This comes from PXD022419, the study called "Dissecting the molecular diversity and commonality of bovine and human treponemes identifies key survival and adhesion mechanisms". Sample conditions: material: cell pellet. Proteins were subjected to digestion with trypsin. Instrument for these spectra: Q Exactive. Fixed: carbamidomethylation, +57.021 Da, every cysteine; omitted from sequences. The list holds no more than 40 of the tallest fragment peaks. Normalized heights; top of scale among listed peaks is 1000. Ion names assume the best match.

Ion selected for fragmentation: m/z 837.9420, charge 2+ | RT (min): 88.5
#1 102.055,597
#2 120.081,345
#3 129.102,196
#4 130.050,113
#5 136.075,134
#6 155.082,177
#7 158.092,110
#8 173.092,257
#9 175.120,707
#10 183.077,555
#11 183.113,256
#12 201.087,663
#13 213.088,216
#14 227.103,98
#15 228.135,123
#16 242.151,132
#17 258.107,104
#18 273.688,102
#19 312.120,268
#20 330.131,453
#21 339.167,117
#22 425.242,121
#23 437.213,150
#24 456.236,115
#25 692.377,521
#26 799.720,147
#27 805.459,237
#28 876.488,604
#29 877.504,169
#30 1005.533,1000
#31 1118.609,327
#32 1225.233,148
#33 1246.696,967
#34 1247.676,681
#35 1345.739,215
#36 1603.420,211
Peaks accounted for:
ion	m/z
y9	1005.533
y12	1246.696
y1	175.120
b2	201.087
y8	876.488
a1	102.055
b2-18	183.077
y6	692.377
b3	330.131
imm F	120.081
y10	1118.609
b3-18	312.120
a2	173.092
y7	805.459
y13	1345.739
y3	437.213
internal GAL	242.151
internal VGA	228.135
y1-17	158.092
Best match: EAEVGALEALAAIFDR (confidence 99%)
Modifications: none
Mass error: +4.2 ppm
Explained intensity: 73%
Bonds covered: 10 of 15
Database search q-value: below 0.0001
Protein match: Lipoprotein LPP20-like domain-containing protein (FUT82_13785, A0A0B7GUR4)
Protein positions: 58-73
Order not shown by the fragments: E1-A2, G5-A6, A11-I13, F14-D15